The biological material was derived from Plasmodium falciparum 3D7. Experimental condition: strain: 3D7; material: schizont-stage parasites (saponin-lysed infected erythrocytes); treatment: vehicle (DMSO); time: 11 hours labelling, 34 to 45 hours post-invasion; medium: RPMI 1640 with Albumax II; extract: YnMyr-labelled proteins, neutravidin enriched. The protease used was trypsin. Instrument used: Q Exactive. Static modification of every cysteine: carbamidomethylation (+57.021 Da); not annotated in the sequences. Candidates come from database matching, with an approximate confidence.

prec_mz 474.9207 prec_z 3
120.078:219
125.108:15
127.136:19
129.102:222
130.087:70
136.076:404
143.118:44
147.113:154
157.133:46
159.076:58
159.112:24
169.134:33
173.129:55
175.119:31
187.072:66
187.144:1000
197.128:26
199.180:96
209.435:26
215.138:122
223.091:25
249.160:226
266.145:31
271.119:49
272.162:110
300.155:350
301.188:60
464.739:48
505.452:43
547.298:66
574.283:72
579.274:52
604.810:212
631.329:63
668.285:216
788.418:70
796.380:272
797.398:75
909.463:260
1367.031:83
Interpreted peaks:
147.113: y1+ +K
668.285: y5+
796.380: y6+ +K
909.463: y7+ +I
547.298: y9++ +AI
604.810: y10++ +D
215.138: b2+ +TI
129.102: y1-H2O+
130.087: y1-NH3+
197.128: b2-H2O+
187.144: a2+
159.076: internal DA-CO
187.072: internal DA
300.155: internal IDA
136.076: imm(Y)
Best hit: TIDAIIKDDQYK
Confidence: 99%
PTMs: none
Elemental formula: C63H103N15O22
Protein match: Succinyl-CoA ligase, putative (PF3D7_1437700, Q8IL89)
Residues: 398-409
Taxon: Plasmodium falciparum
Neutral mass: 1421.740 Da
Order taken from the database: T1-I2, A4-I5, D8-Y11